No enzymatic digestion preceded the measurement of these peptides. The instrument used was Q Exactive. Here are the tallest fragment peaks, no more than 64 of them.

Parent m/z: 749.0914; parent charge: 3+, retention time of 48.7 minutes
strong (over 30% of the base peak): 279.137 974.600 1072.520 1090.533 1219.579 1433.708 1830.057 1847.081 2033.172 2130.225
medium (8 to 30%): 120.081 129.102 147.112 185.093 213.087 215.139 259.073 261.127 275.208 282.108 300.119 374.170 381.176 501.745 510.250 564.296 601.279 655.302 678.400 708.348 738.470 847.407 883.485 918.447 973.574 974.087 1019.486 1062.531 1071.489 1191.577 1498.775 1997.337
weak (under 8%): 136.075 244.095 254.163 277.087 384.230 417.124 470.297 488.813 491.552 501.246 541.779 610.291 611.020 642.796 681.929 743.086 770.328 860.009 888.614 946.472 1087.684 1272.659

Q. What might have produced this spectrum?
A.
  DPSVQQDIKFLPFKVVEKK 99%

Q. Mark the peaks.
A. 147.112 y1 | 275.208 y2 | 974.600 y8 | 1087.684 y9 | 681.929 y11^2 | 738.470 y12^2 | 860.009 y14^2 | 1847.081 y15 | 973.574 y16^2 | 2033.172 y17 | 678.400 y17^3 | 2130.225 y18 | 213.087 b2 | 300.119 b3 | 655.302 b6 | 770.328 b7 | 129.102 y1-H2O | 1830.057 y15-NH3 | 282.108 b3-H2O | 381.176 b4-H2O | 185.093 a2 | 743.086 precursor-H2O^3 | 120.081 imm(F)